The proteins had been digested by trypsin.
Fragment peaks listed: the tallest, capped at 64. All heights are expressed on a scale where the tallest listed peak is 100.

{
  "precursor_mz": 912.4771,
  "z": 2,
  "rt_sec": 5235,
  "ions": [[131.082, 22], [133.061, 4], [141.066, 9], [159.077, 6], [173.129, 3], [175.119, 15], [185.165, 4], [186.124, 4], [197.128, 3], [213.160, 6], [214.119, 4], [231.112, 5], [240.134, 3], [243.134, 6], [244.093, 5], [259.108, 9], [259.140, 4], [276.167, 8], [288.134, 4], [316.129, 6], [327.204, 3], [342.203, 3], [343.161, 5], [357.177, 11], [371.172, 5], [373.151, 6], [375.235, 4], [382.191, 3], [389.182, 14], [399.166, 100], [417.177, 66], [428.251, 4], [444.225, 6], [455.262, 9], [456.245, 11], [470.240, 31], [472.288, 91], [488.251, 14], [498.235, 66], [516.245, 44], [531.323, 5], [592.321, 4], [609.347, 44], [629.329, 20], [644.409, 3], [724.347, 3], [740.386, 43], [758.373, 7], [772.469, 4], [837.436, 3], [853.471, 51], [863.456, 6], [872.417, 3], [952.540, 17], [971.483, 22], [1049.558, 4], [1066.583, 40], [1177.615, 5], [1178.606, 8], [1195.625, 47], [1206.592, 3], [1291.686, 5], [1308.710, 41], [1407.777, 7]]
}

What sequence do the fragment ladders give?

Precursor: m/z 912.4771; charge: 2+; neutral mass: 1822.940 Da.

Starting from water plus a proton (19.018), the y series reads from the C-terminus:
y1 175.119: +156.101 = R
y2 276.167: +101.048 = T
y3 375.235: +99.068 = V
y4 472.288: +97.053 = P
y5 609.347: +137.059 = H
y6 740.386: +131.039 = M
y7 853.471: +113.085 = L/I
y8 952.540: +99.069 = V
y9 1066.583: +114.043 = N
y10 1195.625: +129.042 = E
y11 1308.710: +113.085 = L/I
y12 1407.777: +99.067 = V
From the last y ion to the whole peptide (MH+): 416.17 = a stretch of undetermined residues

In the b series, reading runs from the N-terminus and begins at a proton (1.007):
b2 259.108: +258.101 = possibly E + E
b3 316.129: +57.021 = G
b4 417.177: +101.048 = T
b5 516.245: +99.068 = V
b6 629.329: +113.084 = L/I
b7 758.373: +129.044 = E
b8 872.417: +114.044 = N
b9 971.483: +99.066 = V

The steps fix [258.101 Da]GTVLENVLMHPVTR, where a mass stands for residues that they leave open. L is written for L/I.

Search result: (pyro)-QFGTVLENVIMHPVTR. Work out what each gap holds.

The gap of 258.101 is (pyro)-QF, calculated 258.100.
Calculated mass 1822.940 Da; observed 1822.940 Da.

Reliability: 99%
Marked peaks: 131.082 internal GT-CO, 141.066 internal GT-H2O, 159.077 internal GT, 175.119 y1, 185.165 internal VL-CO, 186.124 internal NV-CO, 197.128 internal PV, 213.160 internal VL, 214.119 internal NV, 231.112 a2, 243.134 internal LE, 244.093 internal EN, 259.108 b2, 259.140 y2-NH3, 276.167 y2, 288.134 a3, 316.129 b3, 327.204 internal NVI, 342.203 internal VLE, 343.161 internal ENV, 357.177 internal LEN, 375.235 y3, 382.191 internal IMH, 389.182 a4, 399.166 b4-H2O, 417.177 b4, 455.262 y4-NH3, 456.245 internal VLEN, 472.288 y4, 488.251 a5, 498.235 b5-H2O, 516.245 b5, 592.321 y5-NH3, 609.347 y5, 629.329 b6, 740.386 y6, 758.373 b7, 853.471 y7, 872.417 b8, 952.540 y8, 971.483 b9, 1049.558 y9-NH3, 1066.583 y9, 1177.615 y10-H2O, 1178.606 y10-NH3, 1195.625 y10, 1291.686 y11-NH3, 1308.710 y11, 1407.777 y12